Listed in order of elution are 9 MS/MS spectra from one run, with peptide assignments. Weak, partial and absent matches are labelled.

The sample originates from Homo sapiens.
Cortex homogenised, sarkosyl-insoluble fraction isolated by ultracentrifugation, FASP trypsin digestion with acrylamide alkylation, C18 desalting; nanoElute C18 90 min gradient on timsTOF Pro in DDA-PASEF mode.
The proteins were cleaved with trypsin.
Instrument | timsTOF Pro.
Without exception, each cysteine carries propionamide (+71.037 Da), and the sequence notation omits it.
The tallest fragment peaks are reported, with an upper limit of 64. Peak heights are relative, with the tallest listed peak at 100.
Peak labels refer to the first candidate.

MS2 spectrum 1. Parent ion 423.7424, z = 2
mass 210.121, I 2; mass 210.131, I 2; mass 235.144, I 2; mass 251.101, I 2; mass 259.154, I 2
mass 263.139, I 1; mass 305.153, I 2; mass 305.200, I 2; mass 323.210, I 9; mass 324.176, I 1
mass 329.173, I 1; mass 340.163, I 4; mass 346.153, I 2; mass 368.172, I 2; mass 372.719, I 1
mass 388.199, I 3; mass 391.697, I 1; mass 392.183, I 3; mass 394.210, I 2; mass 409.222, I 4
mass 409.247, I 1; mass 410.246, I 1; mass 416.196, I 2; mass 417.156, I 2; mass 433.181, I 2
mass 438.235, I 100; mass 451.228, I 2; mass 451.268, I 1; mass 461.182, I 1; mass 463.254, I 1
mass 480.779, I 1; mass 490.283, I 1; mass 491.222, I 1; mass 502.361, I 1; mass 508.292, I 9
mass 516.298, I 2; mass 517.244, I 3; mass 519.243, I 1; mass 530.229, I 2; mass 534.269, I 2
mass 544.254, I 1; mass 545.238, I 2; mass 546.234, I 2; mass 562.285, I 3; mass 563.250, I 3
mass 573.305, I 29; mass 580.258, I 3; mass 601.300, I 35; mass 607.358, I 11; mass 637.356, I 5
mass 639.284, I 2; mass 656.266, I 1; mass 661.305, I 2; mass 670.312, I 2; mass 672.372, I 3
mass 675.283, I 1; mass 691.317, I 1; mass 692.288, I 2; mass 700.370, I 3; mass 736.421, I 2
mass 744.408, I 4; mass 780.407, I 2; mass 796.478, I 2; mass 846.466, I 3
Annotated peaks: no assignments
Candidates: unassigned
Observed mass: 845.470 Da

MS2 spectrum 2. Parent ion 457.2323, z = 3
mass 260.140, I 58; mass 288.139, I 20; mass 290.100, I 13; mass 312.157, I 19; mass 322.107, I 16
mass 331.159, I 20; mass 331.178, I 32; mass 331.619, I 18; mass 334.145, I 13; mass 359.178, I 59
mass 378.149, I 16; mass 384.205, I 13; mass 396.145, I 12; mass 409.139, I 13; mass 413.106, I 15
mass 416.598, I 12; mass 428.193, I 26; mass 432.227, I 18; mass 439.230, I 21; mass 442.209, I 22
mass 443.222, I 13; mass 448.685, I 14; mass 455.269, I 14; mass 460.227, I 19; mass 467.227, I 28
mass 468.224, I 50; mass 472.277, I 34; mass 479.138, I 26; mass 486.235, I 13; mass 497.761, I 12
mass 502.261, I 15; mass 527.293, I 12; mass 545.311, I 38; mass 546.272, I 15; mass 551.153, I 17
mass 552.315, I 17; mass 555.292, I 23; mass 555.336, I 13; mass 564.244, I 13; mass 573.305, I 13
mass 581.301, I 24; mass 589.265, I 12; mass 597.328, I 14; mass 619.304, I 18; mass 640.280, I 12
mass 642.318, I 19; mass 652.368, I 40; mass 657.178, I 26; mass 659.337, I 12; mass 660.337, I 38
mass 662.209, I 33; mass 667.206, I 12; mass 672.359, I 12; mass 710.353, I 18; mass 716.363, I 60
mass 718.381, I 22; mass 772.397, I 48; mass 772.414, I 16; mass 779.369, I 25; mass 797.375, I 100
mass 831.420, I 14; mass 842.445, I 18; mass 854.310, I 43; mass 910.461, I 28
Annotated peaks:
432.227 → y4
546.272 → y5
797.375 → y7
910.461 → y8
460.227 → b4
573.305 → b5
779.369 → y7-H2O
442.209 → b4-H2O
555.292 → b5-H2O
Candidates:
1. TLMNLHNNEAGR [0.30]
2. other [0.70]
Observed mass: 1368.675 Da

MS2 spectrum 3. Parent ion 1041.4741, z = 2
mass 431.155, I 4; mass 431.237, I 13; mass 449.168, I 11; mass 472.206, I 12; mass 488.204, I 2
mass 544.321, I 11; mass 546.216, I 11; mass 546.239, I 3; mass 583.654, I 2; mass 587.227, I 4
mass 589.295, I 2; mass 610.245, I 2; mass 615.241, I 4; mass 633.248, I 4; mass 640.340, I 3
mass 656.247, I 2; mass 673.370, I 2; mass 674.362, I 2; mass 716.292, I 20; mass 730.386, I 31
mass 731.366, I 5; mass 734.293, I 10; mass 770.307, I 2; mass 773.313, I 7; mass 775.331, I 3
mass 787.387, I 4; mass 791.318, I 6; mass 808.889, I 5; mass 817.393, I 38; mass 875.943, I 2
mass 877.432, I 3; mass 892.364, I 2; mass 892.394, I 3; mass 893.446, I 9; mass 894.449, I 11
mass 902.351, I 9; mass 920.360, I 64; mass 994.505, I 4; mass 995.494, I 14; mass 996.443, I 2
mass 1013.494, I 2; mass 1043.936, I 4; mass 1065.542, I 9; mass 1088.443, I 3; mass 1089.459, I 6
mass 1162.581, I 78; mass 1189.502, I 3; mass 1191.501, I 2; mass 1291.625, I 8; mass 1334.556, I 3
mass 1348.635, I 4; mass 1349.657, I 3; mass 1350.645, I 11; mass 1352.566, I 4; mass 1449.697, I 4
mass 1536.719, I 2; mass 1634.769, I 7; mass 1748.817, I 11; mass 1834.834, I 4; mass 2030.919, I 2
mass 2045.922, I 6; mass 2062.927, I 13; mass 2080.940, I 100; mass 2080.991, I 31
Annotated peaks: no assignments
Candidates: none found
Observed mass: 2080.934 Da

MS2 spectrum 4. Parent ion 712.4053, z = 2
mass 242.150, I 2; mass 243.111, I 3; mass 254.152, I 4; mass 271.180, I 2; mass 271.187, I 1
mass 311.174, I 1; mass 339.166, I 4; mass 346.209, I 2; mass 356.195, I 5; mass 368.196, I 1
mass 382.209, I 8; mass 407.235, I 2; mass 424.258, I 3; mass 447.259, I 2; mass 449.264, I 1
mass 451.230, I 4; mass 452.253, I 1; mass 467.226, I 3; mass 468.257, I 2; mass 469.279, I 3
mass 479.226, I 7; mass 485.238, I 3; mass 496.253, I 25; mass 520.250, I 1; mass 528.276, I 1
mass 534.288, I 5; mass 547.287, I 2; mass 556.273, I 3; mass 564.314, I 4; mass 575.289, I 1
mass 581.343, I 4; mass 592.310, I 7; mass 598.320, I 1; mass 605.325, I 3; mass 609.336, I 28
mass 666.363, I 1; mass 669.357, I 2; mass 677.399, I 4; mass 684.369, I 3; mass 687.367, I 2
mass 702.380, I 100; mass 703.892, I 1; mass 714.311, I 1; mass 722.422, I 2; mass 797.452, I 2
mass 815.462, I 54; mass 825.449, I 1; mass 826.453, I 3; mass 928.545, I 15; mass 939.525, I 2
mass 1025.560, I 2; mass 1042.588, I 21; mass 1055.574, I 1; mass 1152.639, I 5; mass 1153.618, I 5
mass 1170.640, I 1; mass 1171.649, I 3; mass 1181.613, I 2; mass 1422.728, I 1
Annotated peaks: no assignments
Candidates: unassigned
Observed mass: 1422.796 Da

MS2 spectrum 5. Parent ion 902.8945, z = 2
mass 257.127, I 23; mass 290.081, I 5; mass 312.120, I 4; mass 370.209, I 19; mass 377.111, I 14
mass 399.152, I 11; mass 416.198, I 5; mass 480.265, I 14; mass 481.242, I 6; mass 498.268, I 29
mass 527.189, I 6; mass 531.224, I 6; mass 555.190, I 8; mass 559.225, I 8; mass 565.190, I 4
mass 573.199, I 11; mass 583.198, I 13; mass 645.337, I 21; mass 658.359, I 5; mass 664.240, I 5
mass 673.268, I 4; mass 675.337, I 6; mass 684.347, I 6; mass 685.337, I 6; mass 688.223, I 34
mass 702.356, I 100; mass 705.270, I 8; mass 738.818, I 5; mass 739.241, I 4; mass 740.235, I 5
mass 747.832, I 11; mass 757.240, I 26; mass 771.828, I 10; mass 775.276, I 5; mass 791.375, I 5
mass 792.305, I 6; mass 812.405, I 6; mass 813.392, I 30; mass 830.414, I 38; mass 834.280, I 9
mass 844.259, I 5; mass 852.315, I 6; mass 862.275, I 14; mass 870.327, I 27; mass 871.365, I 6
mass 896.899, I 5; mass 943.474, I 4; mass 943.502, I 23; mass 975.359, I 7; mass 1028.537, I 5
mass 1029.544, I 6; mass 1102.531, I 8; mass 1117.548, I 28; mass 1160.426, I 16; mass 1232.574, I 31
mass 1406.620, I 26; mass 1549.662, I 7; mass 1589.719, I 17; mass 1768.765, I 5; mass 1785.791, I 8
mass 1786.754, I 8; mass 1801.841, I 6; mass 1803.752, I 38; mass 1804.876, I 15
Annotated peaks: no assignments
Candidates: unknown
Observed mass: 1803.774 Da

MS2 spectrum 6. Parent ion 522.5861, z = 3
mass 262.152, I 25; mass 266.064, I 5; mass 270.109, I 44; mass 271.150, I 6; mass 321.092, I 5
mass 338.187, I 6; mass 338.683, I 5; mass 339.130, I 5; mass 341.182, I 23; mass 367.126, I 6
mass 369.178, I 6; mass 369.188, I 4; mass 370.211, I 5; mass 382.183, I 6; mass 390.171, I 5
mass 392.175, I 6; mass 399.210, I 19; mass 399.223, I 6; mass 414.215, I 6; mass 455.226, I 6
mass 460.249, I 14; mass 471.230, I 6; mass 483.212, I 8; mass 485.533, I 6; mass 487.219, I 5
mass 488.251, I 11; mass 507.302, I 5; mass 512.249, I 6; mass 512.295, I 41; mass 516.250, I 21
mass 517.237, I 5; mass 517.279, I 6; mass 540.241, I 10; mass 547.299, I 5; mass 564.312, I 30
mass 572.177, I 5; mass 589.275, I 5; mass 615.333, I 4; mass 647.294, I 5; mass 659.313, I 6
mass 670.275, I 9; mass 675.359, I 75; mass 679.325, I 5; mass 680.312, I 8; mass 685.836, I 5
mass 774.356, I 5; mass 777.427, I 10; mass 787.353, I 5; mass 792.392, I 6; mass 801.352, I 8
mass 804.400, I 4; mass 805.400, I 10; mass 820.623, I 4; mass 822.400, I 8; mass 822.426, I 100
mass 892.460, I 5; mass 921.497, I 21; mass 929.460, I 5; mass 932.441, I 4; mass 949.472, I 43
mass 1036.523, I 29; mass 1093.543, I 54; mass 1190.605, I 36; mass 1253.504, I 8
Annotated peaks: no assignments
Candidates: no confident match
Observed mass: 1564.736 Da

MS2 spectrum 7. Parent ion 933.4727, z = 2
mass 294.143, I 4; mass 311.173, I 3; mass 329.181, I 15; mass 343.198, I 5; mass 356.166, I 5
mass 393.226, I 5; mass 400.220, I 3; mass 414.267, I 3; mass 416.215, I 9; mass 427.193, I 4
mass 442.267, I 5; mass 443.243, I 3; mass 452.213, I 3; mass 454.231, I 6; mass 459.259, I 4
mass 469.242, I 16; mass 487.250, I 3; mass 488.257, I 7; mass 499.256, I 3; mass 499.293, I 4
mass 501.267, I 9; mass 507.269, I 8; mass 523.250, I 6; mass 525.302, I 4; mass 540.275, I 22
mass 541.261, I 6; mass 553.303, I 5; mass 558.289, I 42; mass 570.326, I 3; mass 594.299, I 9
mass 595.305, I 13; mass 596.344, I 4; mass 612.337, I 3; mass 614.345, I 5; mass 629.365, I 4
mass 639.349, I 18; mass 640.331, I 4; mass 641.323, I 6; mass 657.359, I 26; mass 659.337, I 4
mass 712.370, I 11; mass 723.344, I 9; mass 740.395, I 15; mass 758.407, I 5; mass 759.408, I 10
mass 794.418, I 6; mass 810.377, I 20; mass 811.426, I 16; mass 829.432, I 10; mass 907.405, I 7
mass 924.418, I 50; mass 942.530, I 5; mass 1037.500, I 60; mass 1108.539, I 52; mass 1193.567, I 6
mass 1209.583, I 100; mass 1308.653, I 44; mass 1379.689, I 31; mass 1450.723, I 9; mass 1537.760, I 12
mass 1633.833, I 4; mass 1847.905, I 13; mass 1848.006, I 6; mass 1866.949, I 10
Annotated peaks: no assignments
Candidates: none found
Observed mass: 1864.931 Da

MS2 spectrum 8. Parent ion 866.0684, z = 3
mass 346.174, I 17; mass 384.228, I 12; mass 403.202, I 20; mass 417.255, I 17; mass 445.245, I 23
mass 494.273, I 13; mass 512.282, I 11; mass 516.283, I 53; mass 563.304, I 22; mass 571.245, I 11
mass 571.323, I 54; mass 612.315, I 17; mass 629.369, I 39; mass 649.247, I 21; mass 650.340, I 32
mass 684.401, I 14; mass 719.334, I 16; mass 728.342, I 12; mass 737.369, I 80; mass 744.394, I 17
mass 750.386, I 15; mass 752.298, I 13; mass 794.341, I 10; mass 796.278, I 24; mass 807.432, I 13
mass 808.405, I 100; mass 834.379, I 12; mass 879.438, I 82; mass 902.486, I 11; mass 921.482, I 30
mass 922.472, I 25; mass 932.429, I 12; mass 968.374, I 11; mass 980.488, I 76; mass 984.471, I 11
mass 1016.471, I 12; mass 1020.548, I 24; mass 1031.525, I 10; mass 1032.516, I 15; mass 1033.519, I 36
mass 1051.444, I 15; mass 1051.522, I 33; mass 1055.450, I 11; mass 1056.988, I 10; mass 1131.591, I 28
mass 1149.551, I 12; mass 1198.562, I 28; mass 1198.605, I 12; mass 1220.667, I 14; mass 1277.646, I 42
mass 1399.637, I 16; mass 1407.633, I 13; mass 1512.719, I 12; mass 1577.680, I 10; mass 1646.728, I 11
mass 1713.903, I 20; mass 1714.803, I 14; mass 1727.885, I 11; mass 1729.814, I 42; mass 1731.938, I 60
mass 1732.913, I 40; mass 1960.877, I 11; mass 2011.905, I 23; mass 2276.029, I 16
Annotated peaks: no assignments
Candidates: unidentified
Observed mass: 2595.183 Da

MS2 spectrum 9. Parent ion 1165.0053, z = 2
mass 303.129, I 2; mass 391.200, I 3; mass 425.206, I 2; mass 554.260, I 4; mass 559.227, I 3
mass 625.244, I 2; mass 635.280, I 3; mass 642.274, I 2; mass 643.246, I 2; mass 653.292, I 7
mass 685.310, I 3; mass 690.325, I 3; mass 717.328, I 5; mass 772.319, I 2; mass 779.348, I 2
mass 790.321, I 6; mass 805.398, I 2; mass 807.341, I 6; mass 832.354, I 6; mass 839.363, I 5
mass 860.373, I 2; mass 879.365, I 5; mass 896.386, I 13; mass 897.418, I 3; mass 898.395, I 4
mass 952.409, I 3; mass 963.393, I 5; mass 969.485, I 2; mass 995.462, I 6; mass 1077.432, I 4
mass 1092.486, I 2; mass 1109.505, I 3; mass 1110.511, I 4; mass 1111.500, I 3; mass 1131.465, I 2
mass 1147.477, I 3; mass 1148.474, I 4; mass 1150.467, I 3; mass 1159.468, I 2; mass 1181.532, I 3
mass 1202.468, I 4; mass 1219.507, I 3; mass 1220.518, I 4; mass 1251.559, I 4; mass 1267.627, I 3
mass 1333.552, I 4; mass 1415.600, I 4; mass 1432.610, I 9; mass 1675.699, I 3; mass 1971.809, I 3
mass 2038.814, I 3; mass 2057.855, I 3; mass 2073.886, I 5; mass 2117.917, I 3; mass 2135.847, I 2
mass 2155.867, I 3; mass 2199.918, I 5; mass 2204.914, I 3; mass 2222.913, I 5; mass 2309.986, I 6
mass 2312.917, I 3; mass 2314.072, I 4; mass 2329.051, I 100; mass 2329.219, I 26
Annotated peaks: no assignments
Candidates: no confident match
Observed mass: 2327.996 Da